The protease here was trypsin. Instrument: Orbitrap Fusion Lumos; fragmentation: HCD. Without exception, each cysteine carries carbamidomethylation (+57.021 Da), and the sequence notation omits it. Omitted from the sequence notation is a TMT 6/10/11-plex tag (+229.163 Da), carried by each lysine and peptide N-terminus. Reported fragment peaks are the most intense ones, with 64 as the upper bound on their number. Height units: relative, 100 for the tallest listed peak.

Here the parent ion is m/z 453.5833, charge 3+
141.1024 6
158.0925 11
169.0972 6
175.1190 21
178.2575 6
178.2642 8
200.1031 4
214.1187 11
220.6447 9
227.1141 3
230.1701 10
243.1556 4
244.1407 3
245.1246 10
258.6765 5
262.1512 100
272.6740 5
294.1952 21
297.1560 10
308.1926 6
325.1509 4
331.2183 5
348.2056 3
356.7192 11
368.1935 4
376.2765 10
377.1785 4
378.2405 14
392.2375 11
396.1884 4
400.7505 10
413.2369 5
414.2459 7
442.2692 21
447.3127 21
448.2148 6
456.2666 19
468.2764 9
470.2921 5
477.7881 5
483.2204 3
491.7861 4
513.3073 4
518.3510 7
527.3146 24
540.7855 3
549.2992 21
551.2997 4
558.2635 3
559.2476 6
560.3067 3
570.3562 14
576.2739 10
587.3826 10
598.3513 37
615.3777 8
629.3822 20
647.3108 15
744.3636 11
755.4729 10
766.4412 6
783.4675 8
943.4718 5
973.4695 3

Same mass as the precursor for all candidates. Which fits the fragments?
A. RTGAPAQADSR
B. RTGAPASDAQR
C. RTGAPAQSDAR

A, namely RTGAPAQADSR.

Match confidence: 99%
Peak annotations: 141.1024 -> int. AP-CO; 158.0925 -> y(1)-NH3; 169.0972 -> int. AP; 175.1190 -> y(1); 200.1031 -> int. AQ; 230.1701 -> tag ion; 244.1407 -> y(2)-H2O; 245.1246 -> y(2)-NH3; 262.1512 -> y(2); 272.6740 -> b(3)++; 297.1560 -> int. PAQ; 308.1926 -> b(4)++; 348.2056 -> b(5)-NH3++; 356.7192 -> b(5)++; 368.1935 -> int. APAQ; 377.1785 -> y(3); 392.2375 -> b(6)++; 448.2148 -> y(4); 456.2666 -> b(7)++; 470.2921 -> b(2)-NH3; 483.2204 -> int. PAQAD; 491.7861 -> b(8)++; 527.3146 -> b(3)-NH3; 540.7855 -> b(9)-NH3++; 549.2992 -> b(9)++; 558.2635 -> y(5)-H2O; 559.2476 -> y(5)-NH3; 576.2739 -> y(5); 587.3826 -> a(4); 598.3513 -> b(4)-NH3; 615.3777 -> b(4); 647.3108 -> y(6); 744.3636 -> y(7); 755.4729 -> a(6); 766.4412 -> b(6)-NH3; 783.4675 -> b(6); 973.4695 -> y(10)